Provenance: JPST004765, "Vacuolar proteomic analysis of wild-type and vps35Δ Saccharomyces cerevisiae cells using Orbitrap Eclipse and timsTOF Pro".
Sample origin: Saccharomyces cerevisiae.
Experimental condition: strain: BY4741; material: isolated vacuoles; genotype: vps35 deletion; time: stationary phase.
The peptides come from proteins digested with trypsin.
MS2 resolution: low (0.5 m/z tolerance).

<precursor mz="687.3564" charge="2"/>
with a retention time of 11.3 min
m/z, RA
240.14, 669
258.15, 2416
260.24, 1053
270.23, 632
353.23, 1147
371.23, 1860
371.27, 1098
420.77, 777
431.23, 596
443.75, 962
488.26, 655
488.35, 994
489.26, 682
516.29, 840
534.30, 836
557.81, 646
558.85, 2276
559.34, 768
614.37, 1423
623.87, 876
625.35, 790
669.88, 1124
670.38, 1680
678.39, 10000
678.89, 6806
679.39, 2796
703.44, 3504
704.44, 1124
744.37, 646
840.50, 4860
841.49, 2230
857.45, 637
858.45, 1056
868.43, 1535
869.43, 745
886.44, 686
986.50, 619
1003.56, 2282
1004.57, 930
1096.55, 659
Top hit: EQLYHSQVELK
Conf.: confident
Mods: none
Error: -0.3 ppm
Explained intensity: 67%
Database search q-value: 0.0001
Taxon: Saccharomyces cerevisiae
Residues whose order the peaks leave open: E1-Q2, S6-Q7, V8-E9, L10-K11
Fragment matches:
260.24: y2 +LK
488.35: y4 +VE
703.44: y6 +SQ
840.50: y7 +H
420.77: y7(2+)
1003.56: y8 +Y
558.85: y9(2+) +L
258.15: b2 +EQ
371.23: b3 +L
534.30: b4 +Y
886.44: b7 +HSQ
443.75: b7(2+)
557.81: b9(2+) +VE
986.50: y8-NH3
240.14: b2-H2O
353.23: b3-H2O
516.29: b4-H2O
868.43: b7-H2O
1096.55: b9-H2O
858.45: a7
678.39: precursor-H2O(2+)
704.44: y6 M+1
841.49: y7 M+1
1004.57: y8 M+1